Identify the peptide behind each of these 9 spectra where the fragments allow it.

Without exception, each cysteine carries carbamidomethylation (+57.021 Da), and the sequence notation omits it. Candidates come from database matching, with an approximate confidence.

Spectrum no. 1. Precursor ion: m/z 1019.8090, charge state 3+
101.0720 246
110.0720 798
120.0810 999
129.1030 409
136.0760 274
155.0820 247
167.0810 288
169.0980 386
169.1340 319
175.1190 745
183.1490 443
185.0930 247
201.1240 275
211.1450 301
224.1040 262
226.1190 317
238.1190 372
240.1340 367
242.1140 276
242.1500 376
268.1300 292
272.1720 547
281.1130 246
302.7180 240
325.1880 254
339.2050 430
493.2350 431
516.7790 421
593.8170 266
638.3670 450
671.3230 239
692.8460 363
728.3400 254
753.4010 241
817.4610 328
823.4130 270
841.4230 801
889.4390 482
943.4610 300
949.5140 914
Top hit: LGHSEFGLPIQSAAPST(ph)PGT(ph)PVDSTFKR
ID confidence: low, 40%
Competing matches: LGHSEFGLPIQSAAPS(ph)TPGT(ph)PVDSTFKR, very low, 35%; LGHSEFGLPIQS(ph)AAPSTPGT(ph)PVDSTFKR, very low, 10%
Annotated peaks, taking the likeliest candidate:
101.0720 246 imm(Q)
110.0720 798 imm(H)
120.0810 999 imm(F)
129.1030 409 unassigned
136.0760 274 unassigned
155.0820 247 internal-PG
167.0810 288 internal-PS-H2O
169.0980 386 internal-AP
169.1340 319 unassigned
175.1190 745 y1
183.1490 443 internal-LP-CO
185.0930 247 internal-PS
201.1240 275 unassigned
211.1450 301 internal-LP
224.1040 262 unassigned
226.1190 317 unassigned
238.1190 372 unassigned
240.1340 367 internal-AAP
242.1140 276 unassigned
242.1500 376 internal-IQ
268.1300 292 unassigned
272.1720 547 unassigned
281.1130 246 unassigned
302.7180 240 unassigned
325.1880 254 unassigned
339.2050 430 internal-PIQ
493.2350 431 unassigned
516.7790 421 y9-H3PO4^2+
593.8170 266 y11-H3PO4^2+
638.3670 450 y5
671.3230 239 b6
692.8460 363 unassigned
728.3400 254 b7
753.4010 241 y6
817.4610 328 unassigned
823.4130 270 b8-H2O
841.4230 801 b8
889.4390 482 unassigned
943.4610 300 unassigned
949.5140 914 y8

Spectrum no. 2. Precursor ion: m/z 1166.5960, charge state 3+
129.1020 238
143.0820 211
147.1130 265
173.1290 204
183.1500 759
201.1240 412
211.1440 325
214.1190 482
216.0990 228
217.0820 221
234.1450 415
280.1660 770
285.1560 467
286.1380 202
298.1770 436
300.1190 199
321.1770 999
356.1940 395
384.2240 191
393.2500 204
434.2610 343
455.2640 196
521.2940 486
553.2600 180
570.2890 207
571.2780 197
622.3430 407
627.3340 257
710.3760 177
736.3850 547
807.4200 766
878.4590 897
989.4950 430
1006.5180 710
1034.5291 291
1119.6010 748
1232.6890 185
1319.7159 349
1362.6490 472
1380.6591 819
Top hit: AAAAAVDVLHDMSQPISLTDTASLLQAANTSLSSK
ID confidence: very high, 99%
Annotated peaks:
129.1020 238 y1-H2O
143.0820 211 b2
147.1130 265 y1
173.1290 204 internal-IS-CO
183.1500 759 internal-PI-CO
201.1240 412 internal-IS
211.1440 325 internal-PI
214.1190 482 b3
216.0990 228 internal-SQ
217.0820 221 internal-TD
234.1450 415 y2
280.1660 770 internal-PIS-H2O
285.1560 467 b4
286.1380 202 internal-AVD
298.1770 436 internal-PIS
300.1190 199 unassigned
321.1770 999 y3
356.1940 395 b5
384.2240 191 internal-LQAA
393.2500 204 unassigned
434.2610 343 y4
455.2640 196 b6
521.2940 486 y5
553.2600 180 unassigned
570.2890 207 b7
571.2780 197 unassigned
622.3430 407 y6
627.3340 257 internal-PISLTD
710.3760 177 unassigned
736.3850 547 y7
807.4200 766 y8
878.4590 897 y9
989.4950 430 y10-NH3
1006.5180 710 y10
1034.5291 291 b11
1119.6010 748 y11
1232.6890 185 y12
1319.7159 349 y13
1362.6490 472 b14-H2O
1380.6591 819 b14

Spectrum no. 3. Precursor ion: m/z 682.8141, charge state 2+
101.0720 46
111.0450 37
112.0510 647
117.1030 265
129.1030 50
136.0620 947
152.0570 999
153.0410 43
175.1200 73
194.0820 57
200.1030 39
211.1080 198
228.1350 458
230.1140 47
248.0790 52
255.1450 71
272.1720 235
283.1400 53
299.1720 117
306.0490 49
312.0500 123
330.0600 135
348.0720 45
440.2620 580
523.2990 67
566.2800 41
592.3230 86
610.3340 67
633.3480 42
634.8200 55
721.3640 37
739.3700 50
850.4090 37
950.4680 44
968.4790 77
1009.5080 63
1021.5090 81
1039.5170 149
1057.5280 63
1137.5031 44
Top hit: VQATQEST(ph)PAPR
ID confidence: moderate, 80%
Competing matches: VQATQES(ph)TPAPR, very low, 15%
Annotated peaks, taking the likeliest candidate:
101.0720 46 imm(Q)
111.0450 37 unassigned
112.0510 647 unassigned
117.1030 265 unassigned
129.1030 50 unassigned
136.0620 947 unassigned
152.0570 999 unassigned
153.0410 43 unassigned
175.1200 73 y1
194.0820 57 unassigned
200.1030 39 unassigned
211.1080 198 b2-NH3
228.1350 458 b2
230.1140 47 unassigned
248.0790 52 unassigned
255.1450 71 y2-NH3
272.1720 235 y2
283.1400 53 unassigned
299.1720 117 b3
306.0490 49 unassigned
312.0500 123 unassigned
330.0600 135 unassigned
348.0720 45 unassigned
440.2620 580 y4
523.2990 67 y5-H3PO4
566.2800 41 unassigned
592.3230 86 unassigned
610.3340 67 y6-H3PO4
633.3480 42 unassigned
634.8200 55 unassigned
721.3640 37 unassigned
739.3700 50 y7-H3PO4
850.4090 37 unassigned
950.4680 44 unassigned
968.4790 77 y9-H3PO4
1009.5080 63 unassigned
1021.5090 81 unassigned
1039.5170 149 y10-H3PO4
1057.5280 63 unassigned
1137.5031 44 y10

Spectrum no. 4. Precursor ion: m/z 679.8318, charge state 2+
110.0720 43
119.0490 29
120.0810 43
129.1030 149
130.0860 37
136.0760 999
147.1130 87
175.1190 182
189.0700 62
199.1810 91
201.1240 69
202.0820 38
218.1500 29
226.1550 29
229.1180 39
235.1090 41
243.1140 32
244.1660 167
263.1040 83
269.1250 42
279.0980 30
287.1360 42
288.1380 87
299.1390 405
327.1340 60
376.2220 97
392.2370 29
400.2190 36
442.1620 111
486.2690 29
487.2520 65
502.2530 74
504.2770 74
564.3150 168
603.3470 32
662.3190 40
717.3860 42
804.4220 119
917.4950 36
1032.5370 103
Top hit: YYDLSNVQGTAK
ID confidence: very high, 99%
Annotated peaks:
110.0720 43 unassigned
119.0490 29 unassigned
120.0810 43 unassigned
129.1030 149 y1-H2O
130.0860 37 y1-NH3
136.0760 999 imm(Y)
147.1130 87 y1
175.1190 182 unassigned
189.0700 62 unassigned
199.1810 91 unassigned
201.1240 69 y2-NH3
202.0820 38 internal-SN
218.1500 29 y2
226.1550 29 unassigned
229.1180 39 internal-DL
235.1090 41 unassigned
243.1140 32 unassigned
244.1660 167 unassigned
263.1040 83 unassigned
269.1250 42 internal-QGT-H2O
279.0980 30 internal-YD
287.1360 42 internal-QGT
288.1380 87 unassigned
299.1390 405 a2
327.1340 60 b2
376.2220 97 y4
392.2370 29 unassigned
400.2190 36 unassigned
442.1620 111 b3
486.2690 29 y5-H2O
487.2520 65 y5-NH3
502.2530 74 unassigned
504.2770 74 y5
564.3150 168 unassigned
603.3470 32 y6
662.3190 40 unassigned
717.3860 42 y7
804.4220 119 y8
917.4950 36 unassigned
1032.5370 103 y10

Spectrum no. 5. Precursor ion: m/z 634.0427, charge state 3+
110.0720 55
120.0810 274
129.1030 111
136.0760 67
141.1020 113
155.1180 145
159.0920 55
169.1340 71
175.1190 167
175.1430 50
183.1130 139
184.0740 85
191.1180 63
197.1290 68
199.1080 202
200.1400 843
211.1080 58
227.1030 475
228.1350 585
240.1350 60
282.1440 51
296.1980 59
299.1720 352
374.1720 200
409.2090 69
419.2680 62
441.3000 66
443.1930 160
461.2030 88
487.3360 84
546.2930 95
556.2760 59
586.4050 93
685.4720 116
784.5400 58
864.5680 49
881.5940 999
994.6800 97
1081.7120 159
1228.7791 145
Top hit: NIAFPEFSLPVVVALKR
ID confidence: very high, 99%
Annotated peaks:
110.0720 55 unassigned
120.0810 274 imm(F)
129.1030 111 unassigned
136.0760 67 unassigned
141.1020 113 unassigned
155.1180 145 unassigned
159.0920 55 unassigned
169.1340 71 internal-PV-CO
175.1190 167 y1
175.1430 50 unassigned
183.1130 139 unassigned
184.0740 85 unassigned
191.1180 63 unassigned
197.1290 68 internal-PV
199.1080 202 internal-PE-CO
200.1400 843 a2
211.1080 58 b2-NH3
227.1030 475 internal-PE
228.1350 585 b2
240.1350 60 unassigned
282.1440 51 b3-NH3
296.1980 59 internal-PVV
299.1720 352 b3
374.1720 200 internal-FPE
409.2090 69 unassigned
419.2680 62 unassigned
441.3000 66 y8^2+
443.1930 160 unassigned
461.2030 88 internal-PEFS
487.3360 84 y4
546.2930 95 unassigned
556.2760 59 unassigned
586.4050 93 y5
685.4720 116 y6
784.5400 58 y7
864.5680 49 y8-NH3
881.5940 999 y8
994.6800 97 y9
1081.7120 159 y10
1228.7791 145 y11

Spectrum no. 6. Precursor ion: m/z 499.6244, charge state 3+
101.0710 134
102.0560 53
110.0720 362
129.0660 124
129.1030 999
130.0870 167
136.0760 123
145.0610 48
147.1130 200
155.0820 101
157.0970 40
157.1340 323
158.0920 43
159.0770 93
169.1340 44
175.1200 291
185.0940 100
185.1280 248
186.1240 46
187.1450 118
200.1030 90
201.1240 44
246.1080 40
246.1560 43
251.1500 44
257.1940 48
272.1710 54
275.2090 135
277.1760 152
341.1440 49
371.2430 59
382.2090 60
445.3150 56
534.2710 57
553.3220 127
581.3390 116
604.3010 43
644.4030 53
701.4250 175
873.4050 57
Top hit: AGGKGPLNTGAQGIKK
ID confidence: high, 90%
Annotated peaks:
101.0710 134 a2
102.0560 53 unassigned
110.0720 362 unassigned
129.0660 124 b2
129.1030 999 y1-H2O
130.0870 167 y1-NH3
136.0760 123 unassigned
145.0610 48 unassigned
147.1130 200 y1
155.0820 101 unassigned
157.0970 40 unassigned
157.1340 323 unassigned
158.0920 43 a3
159.0770 93 unassigned
169.1340 44 unassigned
175.1200 291 unassigned
185.0940 100 unassigned
185.1280 248 unassigned
186.1240 46 unassigned
187.1450 118 unassigned
200.1030 90 unassigned
201.1240 44 unassigned
246.1080 40 unassigned
246.1560 43 unassigned
251.1500 44 unassigned
257.1940 48 unassigned
272.1710 54 unassigned
275.2090 135 y2
277.1760 152 unassigned
341.1440 49 unassigned
371.2430 59 unassigned
382.2090 60 internal-GPLN
445.3150 56 y4
534.2710 57 unassigned
553.3220 127 unassigned
581.3390 116 b7
604.3010 43 unassigned
644.4030 53 y6
701.4250 175 y7
873.4050 57 unassigned

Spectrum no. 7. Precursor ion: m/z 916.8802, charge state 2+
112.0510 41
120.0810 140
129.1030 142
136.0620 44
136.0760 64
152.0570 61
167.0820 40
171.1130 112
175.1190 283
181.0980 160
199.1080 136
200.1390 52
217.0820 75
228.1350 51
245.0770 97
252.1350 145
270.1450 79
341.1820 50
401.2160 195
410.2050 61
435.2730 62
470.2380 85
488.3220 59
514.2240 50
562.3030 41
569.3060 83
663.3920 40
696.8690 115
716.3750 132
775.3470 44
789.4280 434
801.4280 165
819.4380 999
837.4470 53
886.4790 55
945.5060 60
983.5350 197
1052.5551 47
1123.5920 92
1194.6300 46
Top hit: DEPTAAS(ph)PGLFVS(ph)PER
ID confidence: high, 90%
Competing matches: DEPT(ph)AASPGLFVS(ph)PER, very low, 10%
Annotated peaks, taking the likeliest candidate:
112.0510 41 unassigned
120.0810 140 imm(F)
129.1030 142 unassigned
136.0620 44 unassigned
136.0760 64 unassigned
152.0570 61 unassigned
167.0820 40 unassigned
171.1130 112 unassigned
175.1190 283 y1
181.0980 160 unassigned
199.1080 136 unassigned
200.1390 52 unassigned
217.0820 75 a2
228.1350 51 unassigned
245.0770 97 b2
252.1350 145 internal-PTA-H2O
270.1450 79 internal-PTA
341.1820 50 internal-PTAA
401.2160 195 y3
410.2050 61 unassigned
435.2730 62 unassigned
470.2380 85 y4-H3PO4
488.3220 59 unassigned
514.2240 50 b5
562.3030 41 unassigned
569.3060 83 y5-H3PO4
663.3920 40 unassigned
696.8690 115 unassigned
716.3750 132 y6-H3PO4
775.3470 44 unassigned
789.4280 434 unassigned
801.4280 165 unassigned
819.4380 999 unassigned
837.4470 53 unassigned
886.4790 55 y8-H3PO4
945.5060 60 unassigned
983.5350 197 y9-H3PO4
1052.5551 47 unassigned
1123.5920 92 unassigned
1194.6300 46 unassigned

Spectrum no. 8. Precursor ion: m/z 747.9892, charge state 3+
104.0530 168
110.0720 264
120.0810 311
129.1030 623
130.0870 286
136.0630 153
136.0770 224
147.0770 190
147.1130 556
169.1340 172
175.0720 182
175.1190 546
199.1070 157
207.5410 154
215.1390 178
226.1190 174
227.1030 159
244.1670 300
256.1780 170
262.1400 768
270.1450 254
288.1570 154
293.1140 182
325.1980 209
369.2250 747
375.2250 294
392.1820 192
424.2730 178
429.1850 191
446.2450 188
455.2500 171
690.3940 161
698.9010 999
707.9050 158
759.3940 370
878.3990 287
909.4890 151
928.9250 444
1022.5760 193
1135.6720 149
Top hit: SSITGYGREDMSTPSHS(ph)PPR
ID confidence: moderate, 65%
Competing matches: SSITGYGREDMSTPS(ph)HSPPR, very low, 20%
Annotated peaks, taking the likeliest candidate:
104.0530 168 imm(M)
110.0720 264 imm(H)
120.0810 311 unassigned
129.1030 623 unassigned
130.0870 286 unassigned
136.0630 153 unassigned
136.0770 224 imm(Y)
147.0770 190 a2
147.1130 556 unassigned
169.1340 172 unassigned
175.0720 182 b2
175.1190 546 y1
199.1070 157 unassigned
207.5410 154 unassigned
215.1390 178 unassigned
226.1190 174 unassigned
227.1030 159 unassigned
244.1670 300 unassigned
256.1780 170 unassigned
262.1400 768 unassigned
270.1450 254 b3-H2O
288.1570 154 b3
293.1140 182 unassigned
325.1980 209 unassigned
369.2250 747 y3
375.2250 294 unassigned
392.1820 192 unassigned
424.2730 178 unassigned
429.1850 191 y7^2+
446.2450 188 unassigned
455.2500 171 unassigned
690.3940 161 unassigned
698.9010 999 unassigned
707.9050 158 unassigned
759.3940 370 y7-H3PO4
878.3990 287 y16-H3PO4^2+
909.4890 151 unassigned
928.9250 444 y17-H3PO4^2+
1022.5760 193 unassigned
1135.6720 149 unassigned

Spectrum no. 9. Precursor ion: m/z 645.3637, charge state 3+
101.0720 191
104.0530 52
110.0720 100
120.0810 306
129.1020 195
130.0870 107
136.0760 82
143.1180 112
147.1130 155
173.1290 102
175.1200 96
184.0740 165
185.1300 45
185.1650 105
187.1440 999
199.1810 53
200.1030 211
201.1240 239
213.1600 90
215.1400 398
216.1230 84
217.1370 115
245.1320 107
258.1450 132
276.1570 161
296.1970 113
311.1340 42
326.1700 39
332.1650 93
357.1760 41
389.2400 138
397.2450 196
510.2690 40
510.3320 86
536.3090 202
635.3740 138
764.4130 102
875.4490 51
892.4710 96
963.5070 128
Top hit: TLISIMLAQAQEVFLEK
ID confidence: very high, 99%
Annotated peaks:
101.0720 191 imm(Q)
104.0530 52 imm(M)
110.0720 100 unassigned
120.0810 306 imm(F)
129.1020 195 y1-H2O
130.0870 107 y1-NH3
136.0760 82 unassigned
143.1180 112 unassigned
147.1130 155 y1
173.1290 102 internal-IS-CO
175.1200 96 unassigned
184.0740 165 unassigned
185.1300 45 internal-LA
185.1650 105 unassigned
187.1440 999 a2
199.1810 53 unassigned
200.1030 211 internal-AQ
201.1240 239 internal-IS
213.1600 90 unassigned
215.1400 398 b2
216.1230 84 unassigned
217.1370 115 internal-IM-CO
245.1320 107 internal-IM
258.1450 132 y2-H2O
276.1570 161 y2
296.1970 113 unassigned
311.1340 42 unassigned
326.1700 39 unassigned
332.1650 93 internal-SIM
357.1760 41 internal-QEV
389.2400 138 y3
397.2450 196 b4-H2O
510.2690 40 unassigned
510.3320 86 b5-H2O
536.3090 202 y4
635.3740 138 y5
764.4130 102 y6
875.4490 51 y7-NH3
892.4710 96 y7
963.5070 128 y8

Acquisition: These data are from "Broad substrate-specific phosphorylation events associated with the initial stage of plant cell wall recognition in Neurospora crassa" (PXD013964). The analysed material came from Neurospora crassa. Mycelia lysed, reduced, alkylated, trypsin digested, C18 desalted; 200 µg peptides enriched for phosphopeptides by Fe3+-NTA IMAC; label-free LC-MS/MS on Q Exactive (HF) for global and phospho-proteome. For digestion, trypsin was used.